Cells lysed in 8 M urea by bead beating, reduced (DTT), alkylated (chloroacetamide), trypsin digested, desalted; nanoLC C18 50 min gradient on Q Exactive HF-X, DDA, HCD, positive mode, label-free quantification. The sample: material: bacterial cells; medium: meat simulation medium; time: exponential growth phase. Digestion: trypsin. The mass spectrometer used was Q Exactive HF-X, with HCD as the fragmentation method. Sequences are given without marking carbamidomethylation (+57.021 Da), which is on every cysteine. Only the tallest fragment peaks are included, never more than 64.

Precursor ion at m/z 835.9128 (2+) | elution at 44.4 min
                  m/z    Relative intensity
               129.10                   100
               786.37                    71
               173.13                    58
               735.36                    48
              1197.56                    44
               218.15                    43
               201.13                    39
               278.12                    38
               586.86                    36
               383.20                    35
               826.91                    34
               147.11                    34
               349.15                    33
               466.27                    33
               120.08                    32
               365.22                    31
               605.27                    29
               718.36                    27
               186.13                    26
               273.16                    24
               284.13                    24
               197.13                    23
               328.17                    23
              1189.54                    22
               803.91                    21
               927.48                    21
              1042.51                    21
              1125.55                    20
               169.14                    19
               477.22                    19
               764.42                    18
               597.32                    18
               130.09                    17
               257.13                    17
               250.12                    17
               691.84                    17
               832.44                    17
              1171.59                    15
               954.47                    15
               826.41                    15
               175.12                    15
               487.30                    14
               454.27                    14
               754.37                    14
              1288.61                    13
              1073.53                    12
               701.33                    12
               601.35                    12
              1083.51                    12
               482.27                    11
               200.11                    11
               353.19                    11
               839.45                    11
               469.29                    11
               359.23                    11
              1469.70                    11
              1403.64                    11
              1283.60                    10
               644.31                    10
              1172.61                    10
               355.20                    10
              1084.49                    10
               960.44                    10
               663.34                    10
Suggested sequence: VPADVM[+15.9949]DYYNAQIR
Estimated probability: 90%
PTMs: oxidation on M6
Mass error: +20.4 ppm
Intensity explained: 34%
Protein: Protein translocase subunit SecY (secY, A0AAW9JRQ6)
Precursor neutral mass: 1669.811 Da
Order taken from the database: A11-I13
Assignments:
- a2, 169.14
- y1, 175.12
- b2, 197.13
- int. PAD, 284.13
- int. YNA, 349.15
- a4, 355.20
- b4, 383.20
- a5, 454.27
- int. YNAQ, 477.22
- b5, 482.27
- y4, 487.30
- y5, 601.35
- y13-CH4SO 2+, 754.37
- y6, 764.42
- y13 2+, 786.37
- precursor-CH4SO 2+, 803.91
- precursor-H2O 2+, 826.91
- y7, 927.48
- y8, 1042.51
- y9-CH4SO, 1125.55
- y9, 1189.54
- y10, 1288.61
- y11, 1403.64